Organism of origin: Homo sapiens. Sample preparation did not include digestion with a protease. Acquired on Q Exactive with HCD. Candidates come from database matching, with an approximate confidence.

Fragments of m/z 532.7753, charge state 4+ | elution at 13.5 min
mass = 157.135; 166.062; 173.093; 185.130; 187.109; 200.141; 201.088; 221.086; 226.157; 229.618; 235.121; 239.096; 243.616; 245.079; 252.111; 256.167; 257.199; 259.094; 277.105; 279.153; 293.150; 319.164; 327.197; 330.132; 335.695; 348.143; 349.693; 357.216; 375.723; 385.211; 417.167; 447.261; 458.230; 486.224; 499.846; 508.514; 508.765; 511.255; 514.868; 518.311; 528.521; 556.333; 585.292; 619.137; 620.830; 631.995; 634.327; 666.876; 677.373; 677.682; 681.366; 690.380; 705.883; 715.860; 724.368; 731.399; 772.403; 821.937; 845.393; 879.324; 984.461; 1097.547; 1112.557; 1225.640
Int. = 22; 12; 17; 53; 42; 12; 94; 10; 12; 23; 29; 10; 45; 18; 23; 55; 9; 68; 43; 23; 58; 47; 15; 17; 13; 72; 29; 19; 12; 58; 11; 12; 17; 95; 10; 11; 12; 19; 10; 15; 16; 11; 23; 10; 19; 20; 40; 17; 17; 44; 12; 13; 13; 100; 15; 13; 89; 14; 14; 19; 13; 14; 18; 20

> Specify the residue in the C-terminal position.
Aspartate [D].

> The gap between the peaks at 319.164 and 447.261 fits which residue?
The gap comes to 128.097. The residue that fits is lysine (K), residue mass 128.095.

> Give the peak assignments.
319.164 (y3) | 447.261 (y4) | 681.366 (y6) | 634.327 (y12^2) | 715.860 (y13^2) | 772.403 (y14^2) | 821.937 (y15^2) | 631.995 (y17^3) | 677.682 (y18^3) | 508.514 (y18^4) | 235.121 (b2) | 486.224 (b4) | 243.616 (b4^2) | 585.292 (b5) | 293.150 (b5^2) | 349.693 (b6^2) | 724.368 (b13^2) | 458.230 (a4) | 528.521 (prec-NH3^4) | 508.765 (y18^4+i)

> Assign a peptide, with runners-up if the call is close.
PHNHVLYSNRSAAYAKKGD
Confidence: secure, 99%